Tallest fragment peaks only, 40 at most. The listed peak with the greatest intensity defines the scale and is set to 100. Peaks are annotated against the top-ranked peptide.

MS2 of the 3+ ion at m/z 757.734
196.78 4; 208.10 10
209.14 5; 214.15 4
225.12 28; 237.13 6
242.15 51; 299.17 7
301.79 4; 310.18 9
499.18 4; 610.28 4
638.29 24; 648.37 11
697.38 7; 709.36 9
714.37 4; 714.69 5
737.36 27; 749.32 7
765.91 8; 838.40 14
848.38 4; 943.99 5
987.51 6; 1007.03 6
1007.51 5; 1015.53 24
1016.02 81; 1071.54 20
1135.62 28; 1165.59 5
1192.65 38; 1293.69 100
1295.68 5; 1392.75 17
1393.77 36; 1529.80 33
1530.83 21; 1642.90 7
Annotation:
- int(HV-CO), 209.14
- a2, 214.15
- b2-NH3, 225.12
- int(HV), 237.13
- b2, 242.15
- b3, 299.17
- y2, 310.18
- y5, 648.37
- y19-NH3²⁺, 1007.03
- y19²⁺, 1015.53
- y9, 1135.62
- y10, 1192.65
- y11, 1293.69
- y12, 1392.75
- y13, 1529.80
- y14, 1642.90
Potential peptides:
1. IQGSGGEIHVTGPAYRPLQYK [0.99]
Mods: none; Calculated mass: 2270.1808 Da; Share of listed intensity explained: 54%; Backbone bonds with an ion: 10 of 20; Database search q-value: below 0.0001; Protein: D-xylose 1-dehydrogenase (NADP(+), D-xylono-1,5-lactone-forming) (SMACR_02411, A0A8S8ZI70); Neutral mass: 2270.180 Da

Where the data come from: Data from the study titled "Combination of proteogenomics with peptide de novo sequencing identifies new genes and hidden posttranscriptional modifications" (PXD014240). Sample: Sordaria macrospora. Experimental condition: strain: R19027 (wild type); genotype: wild type; genome: PRJNA391581; material: mycelium; time: 7 days; medium: BMM liquid medium; method: trypsin digestion, pH 8. Digested with trypsin.